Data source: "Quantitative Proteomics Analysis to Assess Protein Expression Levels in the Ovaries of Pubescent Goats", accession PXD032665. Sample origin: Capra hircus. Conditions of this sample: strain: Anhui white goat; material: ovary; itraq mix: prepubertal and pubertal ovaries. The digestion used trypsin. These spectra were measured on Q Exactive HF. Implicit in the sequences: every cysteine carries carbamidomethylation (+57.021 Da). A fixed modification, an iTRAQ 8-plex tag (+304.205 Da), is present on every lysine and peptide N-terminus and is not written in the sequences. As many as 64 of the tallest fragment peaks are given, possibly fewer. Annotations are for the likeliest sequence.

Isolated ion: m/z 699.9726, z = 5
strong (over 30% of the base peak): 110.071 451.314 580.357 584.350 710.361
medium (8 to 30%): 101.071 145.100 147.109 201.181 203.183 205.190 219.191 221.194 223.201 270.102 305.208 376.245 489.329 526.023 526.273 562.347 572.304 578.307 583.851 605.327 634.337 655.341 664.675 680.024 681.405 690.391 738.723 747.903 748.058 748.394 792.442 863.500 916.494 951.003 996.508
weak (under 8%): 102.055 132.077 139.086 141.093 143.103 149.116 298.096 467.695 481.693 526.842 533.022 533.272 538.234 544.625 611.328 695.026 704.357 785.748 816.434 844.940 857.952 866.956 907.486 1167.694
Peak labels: 451.314: y1 +K, 580.357: y2 +E, 681.405: y3 +T, 376.245: b1 +A, 489.329: b2 +I, 526.842: b4^2 +MK, 1167.694: b5 +D, 584.350: b5^2, 690.391: b7^2 +PD, 747.903: b8^2 +D, 816.434: b9^2 +H, 544.625: b9^3, 866.956: b10^2 +T, 578.307: b10^3, 916.494: b11^2 +V, 611.328: b11^3, 996.508: b12^2 +C, 664.675: b12^3, 710.361: b13^3 +H, 748.058: b14^3 +L, 785.748: b15^3 +L, 562.347: y2-18, 792.442: y4-17, 857.952: b10-18^2, 907.486: b11-18^2, 270.102: int. CH-28, 298.096: int. CH, 101.071: immonium Q, 102.055: immonium E, 110.071: immonium H, 748.394: b14^3 iso1
Peptide matches:
1) AIMKDPDDHTVCHLLFANQTEK - 0.99
Modified residues: only the fixed ones
Formula: C132[13C]21H247N40[15N]3O45S2
Mass error: -4.3 ppm
Explained intensity: 65%
Order taken from the database: M3-K4, P6-D7, F16-Q19